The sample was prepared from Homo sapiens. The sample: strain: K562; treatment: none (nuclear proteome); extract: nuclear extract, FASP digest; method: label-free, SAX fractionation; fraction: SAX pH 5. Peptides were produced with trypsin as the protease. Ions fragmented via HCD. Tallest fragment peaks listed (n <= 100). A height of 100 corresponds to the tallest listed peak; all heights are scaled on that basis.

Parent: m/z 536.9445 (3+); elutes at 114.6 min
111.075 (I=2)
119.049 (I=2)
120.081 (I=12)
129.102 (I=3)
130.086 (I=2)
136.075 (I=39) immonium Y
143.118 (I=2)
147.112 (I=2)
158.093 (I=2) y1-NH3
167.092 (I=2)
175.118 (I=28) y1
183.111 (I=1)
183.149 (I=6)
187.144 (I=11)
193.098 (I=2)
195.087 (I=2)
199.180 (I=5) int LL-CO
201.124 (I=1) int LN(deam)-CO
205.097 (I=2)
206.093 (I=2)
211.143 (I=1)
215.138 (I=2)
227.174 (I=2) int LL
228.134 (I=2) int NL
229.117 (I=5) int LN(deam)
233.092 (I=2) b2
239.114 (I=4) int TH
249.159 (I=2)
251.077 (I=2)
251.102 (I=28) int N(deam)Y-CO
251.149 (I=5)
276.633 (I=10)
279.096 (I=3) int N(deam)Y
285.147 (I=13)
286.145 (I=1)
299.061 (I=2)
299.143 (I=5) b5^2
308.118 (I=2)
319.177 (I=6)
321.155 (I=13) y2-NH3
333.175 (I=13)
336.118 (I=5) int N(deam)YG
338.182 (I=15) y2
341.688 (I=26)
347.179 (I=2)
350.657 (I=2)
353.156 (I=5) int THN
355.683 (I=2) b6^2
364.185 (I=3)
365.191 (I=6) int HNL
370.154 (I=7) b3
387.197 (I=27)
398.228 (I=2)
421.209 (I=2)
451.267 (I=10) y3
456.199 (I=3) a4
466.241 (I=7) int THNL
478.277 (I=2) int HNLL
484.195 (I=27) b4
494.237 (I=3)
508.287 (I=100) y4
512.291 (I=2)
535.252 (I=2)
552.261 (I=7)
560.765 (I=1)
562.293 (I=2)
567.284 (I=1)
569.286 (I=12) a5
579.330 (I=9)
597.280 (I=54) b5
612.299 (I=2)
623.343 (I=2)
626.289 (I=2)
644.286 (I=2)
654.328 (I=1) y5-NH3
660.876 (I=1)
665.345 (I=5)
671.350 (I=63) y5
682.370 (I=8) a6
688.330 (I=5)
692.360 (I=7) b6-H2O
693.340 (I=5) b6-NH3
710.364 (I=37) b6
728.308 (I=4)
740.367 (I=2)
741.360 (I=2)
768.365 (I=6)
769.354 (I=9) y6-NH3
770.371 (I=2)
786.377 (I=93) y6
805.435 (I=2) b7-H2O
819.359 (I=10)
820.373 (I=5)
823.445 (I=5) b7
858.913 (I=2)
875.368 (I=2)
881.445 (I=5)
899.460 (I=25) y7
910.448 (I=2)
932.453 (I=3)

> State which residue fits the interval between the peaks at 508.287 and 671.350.
The interval measures 163.063 and matches tyrosine (Y), residue mass 163.063.

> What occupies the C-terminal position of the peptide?
The residue is arginine (R).

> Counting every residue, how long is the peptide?
It contains 13 residues.

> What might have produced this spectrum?
  MTHNLLLN(deam)YGLYR (0.99)

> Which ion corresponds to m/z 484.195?
The peak at m/z 484.195 is the ion b4, which here means the first 4 residues (MTHN), charge 1+.

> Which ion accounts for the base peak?
m/z 508.287: y4, the last 4 residues (GLYR), charge 1+.

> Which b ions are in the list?
b2, b3, b4, b5, b6 and b7.

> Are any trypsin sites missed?
Zero.